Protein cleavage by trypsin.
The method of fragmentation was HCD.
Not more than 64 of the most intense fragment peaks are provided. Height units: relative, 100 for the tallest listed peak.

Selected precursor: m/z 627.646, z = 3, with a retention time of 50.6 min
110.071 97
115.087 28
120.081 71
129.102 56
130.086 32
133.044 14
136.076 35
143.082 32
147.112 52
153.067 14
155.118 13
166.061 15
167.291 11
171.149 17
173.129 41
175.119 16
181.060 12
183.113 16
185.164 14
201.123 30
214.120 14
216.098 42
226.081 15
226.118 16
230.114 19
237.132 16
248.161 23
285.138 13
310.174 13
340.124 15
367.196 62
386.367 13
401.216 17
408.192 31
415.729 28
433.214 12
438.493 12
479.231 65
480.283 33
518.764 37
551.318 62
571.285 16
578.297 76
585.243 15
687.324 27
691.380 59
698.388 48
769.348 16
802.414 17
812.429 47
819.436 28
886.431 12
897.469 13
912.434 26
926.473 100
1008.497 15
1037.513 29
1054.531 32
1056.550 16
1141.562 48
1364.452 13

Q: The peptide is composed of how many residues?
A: 18 residues.

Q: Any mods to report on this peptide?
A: Yes, the peptide has carbamidomethylation on C6 and carbamidomethylation on C16.

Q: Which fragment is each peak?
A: 147.112 [y1], 248.161 [y2], 408.192 [y3], 479.231 [y4], 578.297 [y5], 691.380 [y6], 819.436 [y7], 143.082 [b2], 214.120 [b3], 129.102 [y1-18], 130.086 [y1-17], 802.414 [y7-17], 401.216 [y7-18^2], 585.243 [b6-18], 115.087 [a2], 133.044 [C(cam) immonium]

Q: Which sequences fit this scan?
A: AAATQC[Carbamidomethyl]ALSTSQLVAC[Carbamidomethyl]TK
Certainty: very high, 99%

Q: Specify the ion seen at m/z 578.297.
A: The signal at m/z 578.297 is annotated y5: the last 5 residues (VACTK), charge 1+.

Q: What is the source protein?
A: Talin-1 (TLN1, Q9Y490), residues 704 to 721.

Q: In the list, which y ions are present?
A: y1, y2, y3, y4, y5, y6 and y7.